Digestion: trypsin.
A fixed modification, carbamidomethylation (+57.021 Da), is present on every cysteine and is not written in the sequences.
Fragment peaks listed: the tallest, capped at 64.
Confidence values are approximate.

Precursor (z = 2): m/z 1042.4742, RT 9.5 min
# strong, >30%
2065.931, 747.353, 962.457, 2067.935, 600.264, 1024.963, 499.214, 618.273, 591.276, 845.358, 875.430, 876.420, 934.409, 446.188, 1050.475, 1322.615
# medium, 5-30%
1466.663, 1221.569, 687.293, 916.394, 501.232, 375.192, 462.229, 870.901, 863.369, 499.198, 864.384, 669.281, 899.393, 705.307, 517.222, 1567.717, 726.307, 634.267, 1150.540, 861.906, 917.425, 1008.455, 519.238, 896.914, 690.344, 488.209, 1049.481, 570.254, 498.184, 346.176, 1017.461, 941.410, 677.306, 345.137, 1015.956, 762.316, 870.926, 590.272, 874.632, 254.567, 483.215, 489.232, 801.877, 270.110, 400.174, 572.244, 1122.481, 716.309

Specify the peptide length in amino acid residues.
23 amino acid residues.

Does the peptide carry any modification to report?
Nope.

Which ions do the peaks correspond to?
- 375.19: y3
- 462.23: y4
- 591.28: y5
- 690.34: y6
- 747.35: y7
- 875.43: y9
- 962.46: y10
- 1049.48: y11
- 1150.54: y12
- 1221.57: y13
- 1322.62: y14
- 1466.66: y16
- 1567.72: y17
- 345.14: b4
- 446.19: b5
- 517.22: b6
- 618.27: b7
- 705.31: b8
- 762.32: b9
- 863.37: b10
- 934.41: b11
- 1122.48: b13
- 861.91: y19-NH3++
- 896.91: y20-H2O++
- 499.21: b6-H2O
- 600.26: b7-H2O
- 687.29: b8-H2O
- 845.36: b10-H2O
- 916.39: b11-H2O
- 1017.46: b12-H2O
- 489.23: a6
- 677.31: a8

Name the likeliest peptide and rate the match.
DSAATATSGTATSSGAGVESAER
Probability: 0.99
Competing matches: none

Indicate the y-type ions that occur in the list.
y3, y4, y5, y6, y7, y9, y10, y11, y12, y13, y14, y16 and y17.

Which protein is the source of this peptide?
Lon protease homolog 2, peroxisomal (LOC104217140, A0A1U7VC41, Nicotiana sylvestris), residues 60 to 82.

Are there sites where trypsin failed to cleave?
The peptide contains none.